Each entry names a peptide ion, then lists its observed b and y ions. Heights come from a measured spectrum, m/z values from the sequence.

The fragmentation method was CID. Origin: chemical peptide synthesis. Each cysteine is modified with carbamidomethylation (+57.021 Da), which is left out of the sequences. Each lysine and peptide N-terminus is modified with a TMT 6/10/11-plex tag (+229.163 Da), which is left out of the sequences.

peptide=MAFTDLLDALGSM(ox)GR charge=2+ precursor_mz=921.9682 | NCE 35
mz:361.211 ab:0.083 b1+
mz:432.248 ab:0.083 b2+
mz:579.316 ab:0.083 b3+
mz:707.350 ab:0.500 y7+
mz:795.391 ab:0.750 b5+
mz:822.377 ab:0.083 y8+
mz:908.475 ab:0.083 b6+
mz:1021.559 ab:0.167 b7+
mz:1048.546 ab:0.333 y10+
mz:1136.586 ab:1.000 b8+
mz:1207.623 ab:0.167 b9+
mz:1264.620 ab:0.083 y12+
mz:1320.707 ab:0.167 b10+
mz:1482.726 ab:0.083 y14+

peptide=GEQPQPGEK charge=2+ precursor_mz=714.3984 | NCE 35
mz:287.192 ab:0.072 b1+
mz:376.276 ab:0.247 y1+
mz:416.234 ab:0.320 b2+
mz:505.318 ab:0.052 y2+
mz:544.293 ab:0.691 b3+
mz:562.340 ab:0.062 y3+
mz:641.346 ab:0.093 b4+
mz:659.393 ab:1.000 y4+
mz:769.404 ab:0.577 b5+
mz:787.451 ab:0.041 y5+
mz:866.457 ab:0.021 b6+
mz:884.504 ab:0.722 y6+
mz:923.478 ab:0.031 b7+
mz:1012.562 ab:0.052 y7+
mz:1052.521 ab:0.196 b8+
mz:1141.605 ab:0.021 y8+

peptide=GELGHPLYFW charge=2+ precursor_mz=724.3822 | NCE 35
mz:352.166 ab:0.040 y2+
mz:362.203 ab:0.150 b5++
mz:410.729 ab:0.080 b6++
mz:416.234 ab:0.050 b2+
mz:467.271 ab:0.470 b7++
mz:515.229 ab:0.030 y3+
mz:529.318 ab:0.050 b3+
mz:548.803 ab:1.000 b8++
mz:586.340 ab:0.190 b4+
mz:622.337 ab:0.700 b9++
mz:933.536 ab:0.110 b7+
mz:1096.599 ab:0.050 b8+

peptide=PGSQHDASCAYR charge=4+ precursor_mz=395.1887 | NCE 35
mz:169.595 ab:0.011 y2++
mz:175.119 ab:0.065 y1+
mz:205.113 ab:0.043 y3++
mz:285.129 ab:0.196 y4++
mz:328.645 ab:0.120 y5++
mz:338.182 ab:0.522 y2+
mz:364.163 ab:0.098 y6++
mz:368.701 ab:0.141 b5++
mz:369.826 ab:0.120 y9+++
mz:384.244 ab:1.000 b2+
mz:398.837 ab:0.022 y10+++
mz:409.219 ab:0.576 y3+
mz:417.844 ab:0.076 y11+++
mz:421.677 ab:0.011 y7++
mz:426.214 ab:0.174 b6++
mz:461.733 ab:0.293 b7++
mz:471.276 ab:0.054 b3+
mz:490.206 ab:0.043 y8++
mz:505.249 ab:0.261 b8++
mz:554.235 ab:0.033 y9++
mz:569.250 ab:0.152 y4+
mz:585.264 ab:0.272 b9++
mz:620.783 ab:0.054 b10++
mz:656.282 ab:0.065 y5+

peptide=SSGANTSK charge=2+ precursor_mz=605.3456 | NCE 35
mz:317.202 ab:0.329 b1+
mz:339.703 ab:0.029 y4++
mz:375.221 ab:0.086 y5++
mz:376.276 ab:1.000 y1+
mz:404.234 ab:0.186 b2+
mz:447.248 ab:0.129 y7++
mz:461.256 ab:0.229 b3+
mz:463.308 ab:0.428 y2+
mz:532.293 ab:0.543 b4+
mz:564.355 ab:0.457 y3+
mz:646.336 ab:0.329 b5+
mz:678.398 ab:0.428 y4+
mz:747.383 ab:0.300 b6+
mz:749.435 ab:0.286 y5+
mz:806.457 ab:0.529 y6+
mz:834.415 ab:0.386 b7+
mz:893.489 ab:0.657 y7+

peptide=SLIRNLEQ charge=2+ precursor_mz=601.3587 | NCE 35
mz:317.202 ab:0.050 b1+
mz:330.177 ab:0.020 y5++
mz:350.239 ab:0.080 b4++
mz:407.261 ab:0.130 b5++
mz:430.286 ab:0.090 b2+
mz:443.261 ab:0.110 y7++
mz:463.803 ab:0.120 b6++
mz:503.246 ab:0.020 y4+
mz:528.324 ab:1.000 b7++
mz:543.370 ab:0.130 b3+
mz:659.347 ab:0.040 y5+
mz:699.471 ab:0.030 b4+
mz:772.431 ab:0.060 y6+
mz:813.514 ab:0.010 b5+
mz:885.515 ab:0.080 y7+
mz:926.598 ab:0.020 b6+
mz:1055.641 ab:0.050 b7+

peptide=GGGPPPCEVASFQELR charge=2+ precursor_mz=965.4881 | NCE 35
mz:287.192 ab:0.150 b1+
mz:288.203 ab:0.200 y2+
mz:344.213 ab:0.340 b2+
mz:401.235 ab:0.890 b3+
mz:417.246 ab:0.050 y3+
mz:475.259 ab:0.030 y8++
mz:498.287 ab:0.270 b4+
mz:545.304 ab:0.160 y4+
mz:595.340 ab:0.050 b5+
mz:619.795 ab:0.100 y10++
mz:668.322 ab:0.110 y11++
mz:692.373 ab:0.270 y5+
mz:716.848 ab:0.510 y12++
mz:765.375 ab:0.560 y13++
mz:779.405 ab:0.630 y6+
mz:793.885 ab:0.200 y14++
mz:850.442 ab:0.810 y7+
mz:852.424 ab:0.240 b7+
mz:949.510 ab:0.890 y8+
mz:981.466 ab:0.780 b8+
mz:1078.553 ab:0.260 y9+
mz:1080.535 ab:1.000 b9+
mz:1151.572 ab:0.800 b10+
mz:1238.583 ab:0.400 y10+
mz:1335.636 ab:0.690 y11+
mz:1385.672 ab:0.200 b12+
mz:1432.689 ab:0.970 y12+
mz:1513.731 ab:0.170 b13+
mz:1529.742 ab:0.790 y13+
mz:1586.763 ab:0.230 y14+
mz:1642.773 ab:0.560 b14+
mz:1643.785 ab:0.490 y15+
mz:1755.857 ab:0.280 b15+

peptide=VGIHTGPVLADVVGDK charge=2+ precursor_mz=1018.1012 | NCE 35
mz:329.239 ab:0.120 b1+
mz:376.276 ab:0.900 y1+
mz:386.260 ab:0.320 b2+
mz:491.303 ab:0.080 y2+
mz:495.800 ab:0.030 b8++
mz:499.344 ab:0.470 b3+
mz:548.324 ab:0.450 y3+
mz:552.342 ab:0.020 b9++
mz:572.842 ab:0.010 y9++
mz:587.861 ab:0.040 b10++
mz:636.403 ab:0.580 b4+
mz:645.374 ab:0.120 b11++
mz:647.393 ab:0.250 y4+
mz:649.880 ab:0.020 y11++
mz:694.909 ab:0.050 b12++
mz:700.403 ab:0.020 y12++
mz:737.451 ab:0.390 b5+
mz:744.443 ab:0.020 b13++
mz:746.461 ab:1.000 y5+
mz:768.933 ab:0.150 y13++
mz:772.954 ab:0.040 b14++
mz:794.472 ab:0.290 b6+
mz:825.475 ab:0.020 y14++
mz:830.467 ab:0.050 b15++
mz:853.986 ab:0.130 y15++
mz:861.488 ab:0.310 y6+
mz:891.525 ab:0.040 b7+
mz:932.525 ab:0.410 y7+
mz:990.593 ab:0.450 b8+
mz:1045.609 ab:0.270 y8+
mz:1103.677 ab:0.240 b9+
mz:1144.677 ab:0.080 y9+
mz:1174.715 ab:0.210 b10+
mz:1241.730 ab:0.460 y10+
mz:1289.741 ab:0.930 b11+
mz:1298.752 ab:0.950 y11+
mz:1388.810 ab:0.170 b12+
mz:1399.799 ab:0.620 y12+
mz:1487.878 ab:0.280 b13+
mz:1536.858 ab:0.430 y13+
mz:1544.900 ab:0.070 b14+
mz:1649.942 ab:0.030 y14+
mz:1659.927 ab:0.780 b15+
mz:1706.964 ab:0.110 y15+

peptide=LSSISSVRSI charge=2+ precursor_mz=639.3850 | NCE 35
mz:219.134 ab:0.050 y2+
mz:343.254 ab:0.340 b1+
mz:375.235 ab:0.050 y3+
mz:430.286 ab:0.190 b2+
mz:474.303 ab:0.100 y4+
mz:517.318 ab:0.340 b3+
mz:530.322 ab:1.000 b8++
mz:561.336 ab:0.120 y5+
mz:573.838 ab:0.450 b9++
mz:648.367 ab:0.180 y6+
mz:717.434 ab:0.310 b5+
mz:761.452 ab:0.140 y7+
mz:804.466 ab:0.340 b6+
mz:848.484 ab:0.250 y8+
mz:903.535 ab:0.210 b7+
mz:935.516 ab:0.850 y9+

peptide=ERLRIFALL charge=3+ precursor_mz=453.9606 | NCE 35
mz:132.102 ab:0.030 y1+
mz:245.186 ab:0.040 y2+
mz:258.161 ab:0.050 b2++
mz:359.213 ab:0.040 b1+
mz:366.742 ab:0.010 y6++
mz:392.753 ab:0.060 b4++
mz:501.335 ab:0.050 y8++
mz:515.314 ab:0.100 b2+
mz:522.829 ab:0.100 b6++
mz:558.348 ab:0.590 b7++
mz:614.890 ab:1.000 b8++
mz:845.561 ab:0.030 y7+